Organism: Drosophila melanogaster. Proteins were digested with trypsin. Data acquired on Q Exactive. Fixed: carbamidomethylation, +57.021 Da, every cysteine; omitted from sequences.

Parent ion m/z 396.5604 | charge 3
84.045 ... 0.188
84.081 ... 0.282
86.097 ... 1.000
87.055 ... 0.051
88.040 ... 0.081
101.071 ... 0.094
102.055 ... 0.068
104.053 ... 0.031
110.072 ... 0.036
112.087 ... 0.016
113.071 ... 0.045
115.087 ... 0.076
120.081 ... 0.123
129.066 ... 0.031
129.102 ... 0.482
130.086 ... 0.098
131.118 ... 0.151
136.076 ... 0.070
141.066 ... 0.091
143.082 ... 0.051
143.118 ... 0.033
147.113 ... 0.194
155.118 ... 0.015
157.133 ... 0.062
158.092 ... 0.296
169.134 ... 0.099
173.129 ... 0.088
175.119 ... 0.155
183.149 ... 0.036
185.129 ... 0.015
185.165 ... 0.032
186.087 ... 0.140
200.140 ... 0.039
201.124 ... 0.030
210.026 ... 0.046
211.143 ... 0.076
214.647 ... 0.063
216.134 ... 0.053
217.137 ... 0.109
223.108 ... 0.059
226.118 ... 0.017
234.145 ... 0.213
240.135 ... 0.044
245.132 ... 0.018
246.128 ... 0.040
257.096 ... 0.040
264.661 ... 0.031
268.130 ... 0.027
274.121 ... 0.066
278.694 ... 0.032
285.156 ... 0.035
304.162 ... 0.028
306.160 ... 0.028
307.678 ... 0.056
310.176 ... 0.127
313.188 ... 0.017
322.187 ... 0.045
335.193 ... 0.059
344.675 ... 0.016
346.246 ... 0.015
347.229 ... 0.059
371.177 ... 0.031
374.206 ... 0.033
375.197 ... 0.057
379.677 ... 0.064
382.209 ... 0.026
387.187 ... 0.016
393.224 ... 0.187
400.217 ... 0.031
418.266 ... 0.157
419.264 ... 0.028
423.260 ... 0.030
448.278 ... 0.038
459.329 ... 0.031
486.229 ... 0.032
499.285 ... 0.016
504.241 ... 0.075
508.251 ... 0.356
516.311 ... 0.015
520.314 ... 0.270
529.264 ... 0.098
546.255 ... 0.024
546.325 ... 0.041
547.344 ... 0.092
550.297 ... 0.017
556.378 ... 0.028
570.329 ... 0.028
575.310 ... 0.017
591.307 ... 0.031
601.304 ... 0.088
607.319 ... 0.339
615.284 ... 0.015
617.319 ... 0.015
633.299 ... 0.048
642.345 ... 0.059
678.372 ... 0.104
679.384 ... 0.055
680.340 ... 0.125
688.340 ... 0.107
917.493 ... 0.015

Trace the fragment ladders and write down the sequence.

Converting the precursor at m/z 396.5604 (3+) to neutral mass gives 1186.659 Da.

Reading the y ions from the C-terminus, with water plus a proton (19.018) as the start:
y1 147.113: +128.095 = K
y2 234.145: +87.032 = S
y3 347.229: +113.084 = L/I
y4 418.266: +71.037 = A
y5 546.325: +128.059 = Q
y? 917.493: +371.168 = a stretch of undetermined residues
Delta mass, final y ion to intact peptide (MH+): 270.17 = a stretch of undetermined residues

b-ion ladder, read starting at the N-terminus, from a single proton (1.007):
b2 143.082: +142.075 = a gap consistent with A + A
b4 400.217: +257.135 = a gap that could be A + W, or E + K, or R + T
b5 529.264: +129.047 = E
b6 642.345: +113.081 = L/I

Across the two ladders, b 143.082 to the complement of y 917.493: 128.10 = K
Across the two ladders, b 400.217 to the complement of y 917.493: 129.04 = E

So far the sequence reads <gap 142.075>KEELQALSK, with masses in place of the unread parts. Leu and Ile weigh the same, so both are written L.

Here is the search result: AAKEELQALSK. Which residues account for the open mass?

142.075 = AA (calculated 142.074)
Peptide mass: 1186.656 Da (calculated).

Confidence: 0.99
Interpreted peaks:
147.113  y1
234.145  y2
347.229  y3
418.266  y4
546.325  y5
917.493  y8
143.082  b2
400.217  b4
529.264  b5
642.345  b6
129.102  y1-H2O
130.086  y1-NH3
216.134  y2-H2O
201.124  y4-NH3 2+
264.661  y5-H2O 2+
382.209  b4-H2O
115.087  a2
313.188  LQA internal
387.187  KEE internal
84.045  imm. E-H2O
84.081  imm. K-NH3
86.097  imm. L/I
101.071  imm. Q
102.055  imm. E